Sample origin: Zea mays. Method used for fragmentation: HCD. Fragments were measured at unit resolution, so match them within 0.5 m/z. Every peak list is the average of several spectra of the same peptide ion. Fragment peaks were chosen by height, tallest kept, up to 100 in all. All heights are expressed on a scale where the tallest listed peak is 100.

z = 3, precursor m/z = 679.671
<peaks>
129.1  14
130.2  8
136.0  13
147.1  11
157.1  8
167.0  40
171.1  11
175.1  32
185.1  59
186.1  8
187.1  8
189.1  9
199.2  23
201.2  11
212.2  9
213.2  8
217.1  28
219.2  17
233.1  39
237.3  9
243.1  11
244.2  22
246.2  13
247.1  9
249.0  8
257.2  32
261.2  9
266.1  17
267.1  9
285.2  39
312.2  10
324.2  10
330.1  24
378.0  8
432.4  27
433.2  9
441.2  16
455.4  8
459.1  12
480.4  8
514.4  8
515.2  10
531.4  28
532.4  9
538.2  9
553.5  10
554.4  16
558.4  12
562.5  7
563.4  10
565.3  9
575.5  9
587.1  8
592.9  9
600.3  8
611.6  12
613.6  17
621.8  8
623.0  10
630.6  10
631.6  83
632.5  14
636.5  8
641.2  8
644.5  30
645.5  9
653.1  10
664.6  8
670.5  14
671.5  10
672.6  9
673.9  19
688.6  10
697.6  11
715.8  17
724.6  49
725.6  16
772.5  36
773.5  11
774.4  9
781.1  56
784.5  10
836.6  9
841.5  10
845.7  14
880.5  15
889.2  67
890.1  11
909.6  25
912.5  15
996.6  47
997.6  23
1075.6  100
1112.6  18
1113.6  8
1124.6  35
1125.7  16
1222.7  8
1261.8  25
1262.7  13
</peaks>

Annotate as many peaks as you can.
175.1: y1 | 233.1: a2 | 243.1: b2-H2O | 246.2: y2 | 261.2: b2 | 432.4: y3 | 433.2: y3 M+1 | 455.4: y7^2 | 514.4: y4-NH3 | 531.4: y4 | 532.4: y4 M+1 | 621.8: b16^3 | 631.6: y10^2 | 644.5: y5 | 645.5: y5 M+1 | 673.9: parent-H2O^3 | 697.6: b12^2 | 724.6: y12^2 | 772.5: y6 | 773.5: y6 M+1 | 781.1: y13^2 | 845.7: y14^2 | 889.2: y15^2 | 909.6: y7 | 996.6: y8 | 997.6: y8 M+1 | 1124.6: y9 | 1125.7: y9 M+1 | 1261.8: y10 | 1262.7: y10 M+1

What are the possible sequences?
EMSELSVHQSHQLVWAR
Reliability: confident, 99%
Also possible: -

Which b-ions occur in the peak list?
b2, b12 and b16.